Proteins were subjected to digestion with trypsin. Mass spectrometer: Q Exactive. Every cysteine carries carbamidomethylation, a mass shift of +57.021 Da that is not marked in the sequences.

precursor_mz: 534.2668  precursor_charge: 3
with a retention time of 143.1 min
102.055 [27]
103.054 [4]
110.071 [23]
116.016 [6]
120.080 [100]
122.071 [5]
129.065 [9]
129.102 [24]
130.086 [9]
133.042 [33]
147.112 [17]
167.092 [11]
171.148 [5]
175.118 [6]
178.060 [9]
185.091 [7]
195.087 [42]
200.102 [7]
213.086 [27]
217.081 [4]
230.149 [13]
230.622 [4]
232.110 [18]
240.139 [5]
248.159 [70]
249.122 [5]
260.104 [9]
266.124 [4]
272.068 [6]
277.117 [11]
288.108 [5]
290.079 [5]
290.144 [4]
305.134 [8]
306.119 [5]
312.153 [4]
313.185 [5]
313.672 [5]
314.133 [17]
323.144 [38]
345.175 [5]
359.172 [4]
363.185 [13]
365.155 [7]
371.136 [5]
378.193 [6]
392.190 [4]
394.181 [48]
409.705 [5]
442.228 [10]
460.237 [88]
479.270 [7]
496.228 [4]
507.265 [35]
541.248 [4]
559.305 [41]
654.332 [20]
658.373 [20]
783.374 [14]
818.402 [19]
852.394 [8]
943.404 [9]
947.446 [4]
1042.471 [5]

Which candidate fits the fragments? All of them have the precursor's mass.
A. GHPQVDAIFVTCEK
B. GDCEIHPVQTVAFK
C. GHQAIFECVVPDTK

C

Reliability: high
Peak labels: 102.055 immonium E, 110.071 immonium H, 120.080 immonium F, 129.102 y1-H2O, 130.086 y1-NH3, 133.042 immonium C(cam), 147.112 y1, 167.092 a2, 185.091 PD-CO internal, 195.087 b2, 200.102 QA internal, 213.086 PD internal, 217.081 DT internal, 230.149 y2-H2O, 230.622 y4++, 232.110 CV-CO internal, 248.159 y2, 249.122 FE-CO internal, 260.104 CV internal, 266.124 HQ internal, 272.068 EC-H2O internal, 277.117 FE internal, 290.079 EC internal, 305.134 b3-H2O, 306.119 b3-NH3, 312.153 VPD internal, 313.185 QAI internal, 314.133 PDT internal, 323.144 b3, 345.175 y3-H2O, 359.172 CVV internal, 363.185 y3, 392.190 b7++, 394.181 b4, 409.705 y7++, 442.228 y4-H2O, 460.237 y4, 479.270 a5, 507.265 b5, 559.305 y5, 654.332 b6, 658.373 y6, 783.374 b7, 818.402 y7, 943.404 b8, 947.446 y8, 1042.471 b9